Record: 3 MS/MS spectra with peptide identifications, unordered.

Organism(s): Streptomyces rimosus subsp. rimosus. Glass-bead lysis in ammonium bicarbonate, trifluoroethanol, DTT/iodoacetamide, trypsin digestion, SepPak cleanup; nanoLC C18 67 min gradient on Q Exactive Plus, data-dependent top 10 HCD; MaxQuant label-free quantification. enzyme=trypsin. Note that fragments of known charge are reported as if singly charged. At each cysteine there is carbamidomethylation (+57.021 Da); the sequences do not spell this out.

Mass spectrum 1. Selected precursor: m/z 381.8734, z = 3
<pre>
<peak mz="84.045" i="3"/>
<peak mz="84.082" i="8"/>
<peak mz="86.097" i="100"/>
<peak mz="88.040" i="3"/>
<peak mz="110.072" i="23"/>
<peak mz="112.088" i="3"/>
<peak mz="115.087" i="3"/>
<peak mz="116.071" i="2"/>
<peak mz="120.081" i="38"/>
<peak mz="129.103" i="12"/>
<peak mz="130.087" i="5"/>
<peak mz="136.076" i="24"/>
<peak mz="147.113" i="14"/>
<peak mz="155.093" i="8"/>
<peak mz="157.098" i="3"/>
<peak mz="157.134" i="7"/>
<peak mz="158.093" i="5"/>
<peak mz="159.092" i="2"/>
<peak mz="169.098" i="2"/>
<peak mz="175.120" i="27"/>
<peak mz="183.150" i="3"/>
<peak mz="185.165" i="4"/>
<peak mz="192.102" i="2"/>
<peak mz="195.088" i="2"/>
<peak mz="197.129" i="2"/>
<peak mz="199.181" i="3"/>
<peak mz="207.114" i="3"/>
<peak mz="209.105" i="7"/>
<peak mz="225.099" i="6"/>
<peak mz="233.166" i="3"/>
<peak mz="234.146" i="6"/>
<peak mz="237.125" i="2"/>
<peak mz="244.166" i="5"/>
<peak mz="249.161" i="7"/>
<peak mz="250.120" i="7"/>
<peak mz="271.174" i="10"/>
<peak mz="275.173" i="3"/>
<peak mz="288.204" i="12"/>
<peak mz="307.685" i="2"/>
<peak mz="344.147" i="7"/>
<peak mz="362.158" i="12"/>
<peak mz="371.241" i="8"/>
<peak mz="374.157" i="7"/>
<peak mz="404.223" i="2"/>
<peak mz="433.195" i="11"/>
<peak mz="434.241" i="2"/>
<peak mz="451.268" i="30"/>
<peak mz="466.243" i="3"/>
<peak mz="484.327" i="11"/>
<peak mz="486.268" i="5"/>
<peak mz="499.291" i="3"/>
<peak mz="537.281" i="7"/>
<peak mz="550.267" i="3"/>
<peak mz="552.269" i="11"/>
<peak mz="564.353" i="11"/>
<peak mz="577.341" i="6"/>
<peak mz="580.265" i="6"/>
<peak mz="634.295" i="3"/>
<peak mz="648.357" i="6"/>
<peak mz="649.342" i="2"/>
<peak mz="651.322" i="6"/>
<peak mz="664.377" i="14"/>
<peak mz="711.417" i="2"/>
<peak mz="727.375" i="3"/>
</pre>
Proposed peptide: SHHAFIYLR, 99%
What each peak is:
<pre>
<peak mz="84.045" i="3"/> <?>
<peak mz="84.082" i="8"/> <?>
<peak mz="86.097" i="100"/> <immonium L/I>
<peak mz="88.040" i="3"/> <?>
<peak mz="110.072" i="23"/> <immonium H>
<peak mz="112.088" i="3"/> <immonium R-17>
<peak mz="115.087" i="3"/> <?>
<peak mz="116.071" i="2"/> <?>
<peak mz="120.081" i="38"/> <immonium F>
<peak mz="129.103" i="12"/> <?>
<peak mz="130.087" i="5"/> <?>
<peak mz="136.076" i="24"/> <immonium Y>
<peak mz="147.113" i="14"/> <?>
<peak mz="155.093" i="8"/> <?>
<peak mz="157.098" i="3"/> <?>
<peak mz="157.134" i="7"/> <?>
<peak mz="158.093" i="5"/> <y1-17>
<peak mz="159.092" i="2"/> <?>
<peak mz="169.098" i="2"/> <?>
<peak mz="175.120" i="27"/> <y1>
<peak mz="183.150" i="3"/> <?>
<peak mz="185.165" i="4"/> <?>
<peak mz="192.102" i="2"/> <?>
<peak mz="195.088" i="2"/> <?>
<peak mz="197.129" i="2"/> <?>
<peak mz="199.181" i="3"/> <?>
<peak mz="207.114" i="3"/> <?>
<peak mz="209.105" i="7"/> <internal HA>
<peak mz="225.099" i="6"/> <b2>
<peak mz="233.166" i="3"/> <?>
<peak mz="234.146" i="6"/> <?>
<peak mz="237.125" i="2"/> <?>
<peak mz="244.166" i="5"/> <?>
<peak mz="249.161" i="7"/> <?>
<peak mz="250.120" i="7"/> <?>
<peak mz="271.174" i="10"/> <?>
<peak mz="275.173" i="3"/> <?>
<peak mz="288.204" i="12"/> <y2>
<peak mz="307.685" i="2"/> <?>
<peak mz="344.147" i="7"/> <b3-18>
<peak mz="362.158" i="12"/> <b3>
<peak mz="371.241" i="8"/> <?>
<peak mz="374.157" i="7"/> <?>
<peak mz="404.223" i="2"/> <?>
<peak mz="433.195" i="11"/> <b4>
<peak mz="434.241" i="2"/> <y3-17>
<peak mz="451.268" i="30"/> <y3>
<peak mz="466.243" i="3"/> <?>
<peak mz="484.327" i="11"/> <?>
<peak mz="486.268" i="5"/> <?>
<peak mz="499.291" i="3"/> <?>
<peak mz="537.281" i="7"/> <?>
<peak mz="550.267" i="3"/> <?>
<peak mz="552.269" i="11"/> <a5>
<peak mz="564.353" i="11"/> <y4>
<peak mz="577.341" i="6"/> <?>
<peak mz="580.265" i="6"/> <b5>
<peak mz="634.295" i="3"/> <?>
<peak mz="648.357" i="6"/> <?>
<peak mz="649.342" i="2"/> <?>
<peak mz="651.322" i="6"/> <?>
<peak mz="664.377" i="14"/> <?>
<peak mz="711.417" i="2"/> <y5>
<peak mz="727.375" i="3"/> <?>
</pre>

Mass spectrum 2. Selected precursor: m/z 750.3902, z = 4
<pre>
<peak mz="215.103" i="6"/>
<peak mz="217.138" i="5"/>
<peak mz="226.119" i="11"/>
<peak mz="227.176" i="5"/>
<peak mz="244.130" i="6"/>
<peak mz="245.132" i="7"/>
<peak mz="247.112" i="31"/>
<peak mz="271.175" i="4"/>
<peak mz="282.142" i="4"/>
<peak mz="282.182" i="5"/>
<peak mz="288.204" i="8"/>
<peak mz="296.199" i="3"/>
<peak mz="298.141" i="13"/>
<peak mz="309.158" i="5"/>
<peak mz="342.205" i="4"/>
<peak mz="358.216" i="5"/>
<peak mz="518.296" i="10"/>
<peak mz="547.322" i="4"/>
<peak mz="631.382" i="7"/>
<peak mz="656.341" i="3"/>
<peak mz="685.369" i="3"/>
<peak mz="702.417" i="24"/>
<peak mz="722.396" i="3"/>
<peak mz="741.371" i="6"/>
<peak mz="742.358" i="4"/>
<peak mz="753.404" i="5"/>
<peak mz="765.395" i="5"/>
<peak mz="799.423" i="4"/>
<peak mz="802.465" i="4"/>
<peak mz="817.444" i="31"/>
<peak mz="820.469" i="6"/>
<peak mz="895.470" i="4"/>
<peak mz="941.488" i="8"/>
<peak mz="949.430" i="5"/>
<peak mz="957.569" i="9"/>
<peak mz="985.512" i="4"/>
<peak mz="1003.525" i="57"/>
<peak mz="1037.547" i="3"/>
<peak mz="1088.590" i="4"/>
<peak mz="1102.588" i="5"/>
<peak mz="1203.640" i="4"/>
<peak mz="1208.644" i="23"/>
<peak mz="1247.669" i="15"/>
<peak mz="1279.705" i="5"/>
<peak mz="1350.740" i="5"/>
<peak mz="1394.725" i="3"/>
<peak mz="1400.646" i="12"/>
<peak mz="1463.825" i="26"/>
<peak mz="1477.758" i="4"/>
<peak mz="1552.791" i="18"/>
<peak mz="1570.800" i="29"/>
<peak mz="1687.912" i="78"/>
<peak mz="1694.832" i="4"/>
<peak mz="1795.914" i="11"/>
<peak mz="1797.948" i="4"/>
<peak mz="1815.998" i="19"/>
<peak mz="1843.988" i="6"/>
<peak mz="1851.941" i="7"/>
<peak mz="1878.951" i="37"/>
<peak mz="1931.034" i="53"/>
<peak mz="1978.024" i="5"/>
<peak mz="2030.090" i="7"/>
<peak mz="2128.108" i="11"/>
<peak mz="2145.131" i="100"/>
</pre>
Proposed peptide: AIAAGLHSVPHAGETTGPQTVWDALTELR, 90%
What each peak is:
<pre>
<peak mz="215.103" i="6"/> <?>
<peak mz="217.138" i="5"/> <?>
<peak mz="226.119" i="11"/> <?>
<peak mz="227.176" i="5"/> <?>
<peak mz="244.130" i="6"/> <?>
<peak mz="245.132" i="7"/> <?>
<peak mz="247.112" i="31"/> <?>
<peak mz="271.175" i="4"/> <y2-17>
<peak mz="282.142" i="4"/> <?>
<peak mz="282.182" i="5"/> <?>
<peak mz="288.204" i="8"/> <y2>
<peak mz="296.199" i="3"/> <?>
<peak mz="298.141" i="13"/> <?>
<peak mz="309.158" i="5"/> <?>
<peak mz="342.205" i="4"/> <?>
<peak mz="358.216" i="5"/> <?>
<peak mz="518.296" i="10"/> <y4>
<peak mz="547.322" i="4"/> <?>
<peak mz="631.382" i="7"/> <y5>
<peak mz="656.341" i="3"/> <b14^2>
<peak mz="685.369" i="3"/> <?>
<peak mz="702.417" i="24"/> <y6>
<peak mz="722.396" i="3"/> <?>
<peak mz="741.371" i="6"/> <?>
<peak mz="742.358" i="4"/> <?>
<peak mz="753.404" i="5"/> <?>
<peak mz="765.395" i="5"/> <?>
<peak mz="799.423" i="4"/> <?>
<peak mz="802.465" i="4"/> <b9-18>
<peak mz="817.444" i="31"/> <y7>
<peak mz="820.469" i="6"/> <b9>
<peak mz="895.470" i="4"/> <?>
<peak mz="941.488" i="8"/> <?>
<peak mz="949.430" i="5"/> <?>
<peak mz="957.569" i="9"/> <?>
<peak mz="985.512" i="4"/> <y8-18>
<peak mz="1003.525" i="57"/> <y8>
<peak mz="1037.547" i="3"/> <?>
<peak mz="1088.590" i="4"/> <?>
<peak mz="1102.588" i="5"/> <y9>
<peak mz="1203.640" i="4"/> <y10>
<peak mz="1208.644" i="23"/> <?>
<peak mz="1247.669" i="15"/> <?>
<peak mz="1279.705" i="5"/> <?>
<peak mz="1350.740" i="5"/> <?>
<peak mz="1394.725" i="3"/> <b15-18>
<peak mz="1400.646" i="12"/> <?>
<peak mz="1463.825" i="26"/> <?>
<peak mz="1477.758" i="4"/> <?>
<peak mz="1552.791" i="18"/> <b17-18>
<peak mz="1570.800" i="29"/> <b17>
<peak mz="1687.912" i="78"/> <?>
<peak mz="1694.832" i="4"/> <?>
<peak mz="1795.914" i="11"/> <b19>
<peak mz="1797.948" i="4"/> <?>
<peak mz="1815.998" i="19"/> <?>
<peak mz="1843.988" i="6"/> <?>
<peak mz="1851.941" i="7"/> <?>
<peak mz="1878.951" i="37"/> <b20-18>
<peak mz="1931.034" i="53"/> <?>
<peak mz="1978.024" i="5"/> <b21-18>
<peak mz="2030.090" i="7"/> <?>
<peak mz="2128.108" i="11"/> <?>
<peak mz="2145.131" i="100"/> <?>
</pre>

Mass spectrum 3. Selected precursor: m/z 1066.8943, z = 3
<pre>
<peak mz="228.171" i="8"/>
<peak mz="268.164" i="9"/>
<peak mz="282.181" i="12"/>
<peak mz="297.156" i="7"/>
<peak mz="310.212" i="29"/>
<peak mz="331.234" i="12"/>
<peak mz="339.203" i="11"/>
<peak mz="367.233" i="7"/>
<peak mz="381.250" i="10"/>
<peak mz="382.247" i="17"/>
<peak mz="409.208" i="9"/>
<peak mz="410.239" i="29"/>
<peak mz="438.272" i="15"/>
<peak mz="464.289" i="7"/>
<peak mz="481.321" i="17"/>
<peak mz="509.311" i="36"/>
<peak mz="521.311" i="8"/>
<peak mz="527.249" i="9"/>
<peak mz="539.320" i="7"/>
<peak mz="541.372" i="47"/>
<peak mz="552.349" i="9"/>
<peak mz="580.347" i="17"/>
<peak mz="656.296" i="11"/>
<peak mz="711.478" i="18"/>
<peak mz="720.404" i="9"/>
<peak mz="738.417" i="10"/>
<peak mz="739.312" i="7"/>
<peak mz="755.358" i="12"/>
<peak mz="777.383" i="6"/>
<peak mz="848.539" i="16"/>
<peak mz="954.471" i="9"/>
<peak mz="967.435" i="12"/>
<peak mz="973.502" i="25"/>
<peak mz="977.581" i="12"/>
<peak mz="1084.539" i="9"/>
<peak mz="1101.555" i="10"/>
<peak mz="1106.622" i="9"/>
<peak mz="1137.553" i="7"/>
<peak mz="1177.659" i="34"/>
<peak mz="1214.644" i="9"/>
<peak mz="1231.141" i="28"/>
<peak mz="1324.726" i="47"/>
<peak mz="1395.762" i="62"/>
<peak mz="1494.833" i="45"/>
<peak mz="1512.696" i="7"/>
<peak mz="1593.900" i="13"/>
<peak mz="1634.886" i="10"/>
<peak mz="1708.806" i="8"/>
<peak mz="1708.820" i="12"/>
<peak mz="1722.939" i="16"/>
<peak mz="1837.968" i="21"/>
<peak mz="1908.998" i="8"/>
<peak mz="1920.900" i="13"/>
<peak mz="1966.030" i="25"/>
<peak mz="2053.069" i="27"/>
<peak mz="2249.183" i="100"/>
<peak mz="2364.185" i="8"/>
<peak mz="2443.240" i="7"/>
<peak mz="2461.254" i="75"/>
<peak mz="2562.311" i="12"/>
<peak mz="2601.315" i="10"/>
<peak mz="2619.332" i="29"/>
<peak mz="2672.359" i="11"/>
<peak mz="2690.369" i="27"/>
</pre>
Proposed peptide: AGAPLVAGTPDPVSGADEVVAFAEEHGLPIAIK, 99%
What each peak is:
<pre>
<peak mz="228.171" i="8"/> <?>
<peak mz="268.164" i="9"/> <internal GLP>
<peak mz="282.181" i="12"/> <internal APL>
<peak mz="297.156" i="7"/> <b4>
<peak mz="310.212" i="29"/> <internal PLV>
<peak mz="331.234" i="12"/> <y3>
<peak mz="339.203" i="11"/> <internal GAPL>
<peak mz="367.233" i="7"/> <?>
<peak mz="381.250" i="10"/> <internal APLV>
<peak mz="382.247" i="17"/> <a5>
<peak mz="409.208" i="9"/> <internal PDPV>
<peak mz="410.239" i="29"/> <b5>
<peak mz="438.272" i="15"/> <internal PLVAG>
<peak mz="464.289" i="7"/> <?>
<peak mz="481.321" i="17"/> <?>
<peak mz="509.311" i="36"/> <b6>
<peak mz="521.311" i="8"/> <?>
<peak mz="527.249" i="9"/> <internal PVSGAD>
<peak mz="539.320" i="7"/> <internal PLVAGT>
<peak mz="541.372" i="47"/> <y5>
<peak mz="552.349" i="9"/> <a7>
<peak mz="580.347" i="17"/> <b7>
<peak mz="656.296" i="11"/> <?>
<peak mz="711.478" i="18"/> <y7>
<peak mz="720.404" i="9"/> <b9-18>
<peak mz="738.417" i="10"/> <b9>
<peak mz="739.312" i="7"/> <?>
<peak mz="755.358" i="12"/> <?>
<peak mz="777.383" i="6"/> <?>
<peak mz="848.539" i="16"/> <y8>
<peak mz="954.471" i="9"/> <?>
<peak mz="967.435" i="12"/> <?>
<peak mz="973.502" i="25"/> <?>
<peak mz="977.581" i="12"/> <y9>
<peak mz="1084.539" i="9"/> <?>
<peak mz="1101.555" i="10"/> <?>
<peak mz="1106.622" i="9"/> <y10>
<peak mz="1137.553" i="7"/> <?>
<peak mz="1177.659" i="34"/> <y11>
<peak mz="1214.644" i="9"/> <?>
<peak mz="1231.141" i="28"/> <y24^2>
<peak mz="1324.726" i="47"/> <y12>
<peak mz="1395.762" i="62"/> <y13>
<peak mz="1494.833" i="45"/> <y14>
<peak mz="1512.696" i="7"/> <?>
<peak mz="1593.900" i="13"/> <y15>
<peak mz="1634.886" i="10"/> <?>
<peak mz="1708.806" i="8"/> <?>
<peak mz="1708.820" i="12"/> <?>
<peak mz="1722.939" i="16"/> <y16>
<peak mz="1837.968" i="21"/> <y17>
<peak mz="1908.998" i="8"/> <y18>
<peak mz="1920.900" i="13"/> <?>
<peak mz="1966.030" i="25"/> <y19>
<peak mz="2053.069" i="27"/> <y20>
<peak mz="2249.183" i="100"/> <y22>
<peak mz="2364.185" i="8"/> <?>
<peak mz="2443.240" i="7"/> <y24-18>
<peak mz="2461.254" i="75"/> <y24>
<peak mz="2562.311" i="12"/> <y25>
<peak mz="2601.315" i="10"/> <y26-18>
<peak mz="2619.332" i="29"/> <y26>
<peak mz="2672.359" i="11"/> <y27-18>
<peak mz="2690.369" i="27"/> <y27>
</pre>